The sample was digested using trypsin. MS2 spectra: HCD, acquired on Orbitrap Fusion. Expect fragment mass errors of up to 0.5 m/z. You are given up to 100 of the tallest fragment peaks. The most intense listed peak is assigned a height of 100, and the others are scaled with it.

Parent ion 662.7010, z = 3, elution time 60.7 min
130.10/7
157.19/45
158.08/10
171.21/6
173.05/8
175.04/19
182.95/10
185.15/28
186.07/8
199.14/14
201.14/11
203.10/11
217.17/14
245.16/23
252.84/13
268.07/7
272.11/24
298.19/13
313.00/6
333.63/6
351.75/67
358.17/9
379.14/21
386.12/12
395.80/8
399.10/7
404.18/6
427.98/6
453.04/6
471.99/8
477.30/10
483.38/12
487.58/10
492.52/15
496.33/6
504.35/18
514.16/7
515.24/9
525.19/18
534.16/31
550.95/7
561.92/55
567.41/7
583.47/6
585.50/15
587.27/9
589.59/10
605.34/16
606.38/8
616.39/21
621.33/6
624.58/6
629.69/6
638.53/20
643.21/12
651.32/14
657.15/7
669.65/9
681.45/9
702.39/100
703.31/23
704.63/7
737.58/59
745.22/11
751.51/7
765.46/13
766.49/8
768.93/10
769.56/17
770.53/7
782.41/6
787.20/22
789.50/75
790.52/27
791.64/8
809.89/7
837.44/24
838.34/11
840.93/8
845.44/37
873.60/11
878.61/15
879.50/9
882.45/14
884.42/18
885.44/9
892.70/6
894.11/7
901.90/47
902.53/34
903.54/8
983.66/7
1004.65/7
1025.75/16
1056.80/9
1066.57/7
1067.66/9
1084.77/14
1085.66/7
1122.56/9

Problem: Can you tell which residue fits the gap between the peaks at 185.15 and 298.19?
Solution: Gap: 113.04 | Match: leucine or isoleucine (L/I) | Residue mass: 113.08

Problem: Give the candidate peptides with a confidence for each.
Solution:
1. ALLAERDITTLSPTTVER (high)

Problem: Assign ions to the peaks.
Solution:
ion	m/z
y1	175.04
y4	504.35
y4^2	252.84
y5	605.34
y6	702.39
y6^2	351.75
y7	789.50
y8	902.53
y13^2	745.22
y15^2	845.44
y16^2	901.90
b2	185.15
b3	298.19
b7	769.56
b8	882.45
b9	983.66
b9^2	492.52
b10	1084.77
b12^2	643.21
y16-18^2	892.70
b7-18	751.51
b9-18^2	483.38
b10-18	1066.57
a2	157.19
y5 M+1	606.38
y6 M+1	703.31
b7 M+1	770.53
y7 M+1	790.52
y8 M+1	903.54
b10 M+1	1085.66

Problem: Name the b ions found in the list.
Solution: b2, b3, b7, b8, b9, b10 and b12.

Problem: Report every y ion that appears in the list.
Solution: y1, y4, y5, y6, y7, y8, y13, y15 and y16.

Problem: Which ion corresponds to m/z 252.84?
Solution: The signal at m/z 252.84 is annotated y4^2: the last 4 residues (TVER), charge 2+.

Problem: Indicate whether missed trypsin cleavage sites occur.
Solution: The count is 1, after R6.